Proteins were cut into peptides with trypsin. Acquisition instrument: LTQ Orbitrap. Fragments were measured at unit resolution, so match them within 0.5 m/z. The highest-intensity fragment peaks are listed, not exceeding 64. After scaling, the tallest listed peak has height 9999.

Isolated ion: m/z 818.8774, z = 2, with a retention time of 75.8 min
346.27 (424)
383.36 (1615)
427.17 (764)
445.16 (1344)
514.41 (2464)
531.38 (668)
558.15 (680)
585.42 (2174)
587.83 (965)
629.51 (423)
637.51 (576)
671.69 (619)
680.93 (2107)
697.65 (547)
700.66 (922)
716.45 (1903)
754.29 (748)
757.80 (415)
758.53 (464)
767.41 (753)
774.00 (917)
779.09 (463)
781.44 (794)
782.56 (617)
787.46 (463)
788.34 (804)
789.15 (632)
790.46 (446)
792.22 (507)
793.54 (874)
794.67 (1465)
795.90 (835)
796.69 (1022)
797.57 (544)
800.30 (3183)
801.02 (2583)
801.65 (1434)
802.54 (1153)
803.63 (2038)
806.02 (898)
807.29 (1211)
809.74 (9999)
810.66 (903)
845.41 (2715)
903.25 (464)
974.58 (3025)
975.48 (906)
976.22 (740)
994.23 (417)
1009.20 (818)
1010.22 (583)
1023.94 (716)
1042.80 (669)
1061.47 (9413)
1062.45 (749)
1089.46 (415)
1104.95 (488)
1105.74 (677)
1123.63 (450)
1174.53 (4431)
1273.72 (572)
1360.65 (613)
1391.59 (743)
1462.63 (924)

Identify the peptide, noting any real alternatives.
EFSVISEEMAMHAR (prob. 99%)

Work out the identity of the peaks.
b3-H2O	346.27
y3	383.36
b4-H2O	445.16
y4	514.41
y9^2+	531.38
y5	585.42
y10^2+	587.83
y11^2+	637.51
y12^2+	680.93
y6	716.45
parent-H2O^2+	809.74
y7	845.41
y8	974.58
y8 isotope	975.48
y9	1061.47
y9 isotope	1062.45
b10-H2O	1105.74
b10	1123.63
y10	1174.53
y11	1273.72
y12	1360.65
b12	1391.59
b13	1462.63

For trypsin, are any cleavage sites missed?
No site was missed.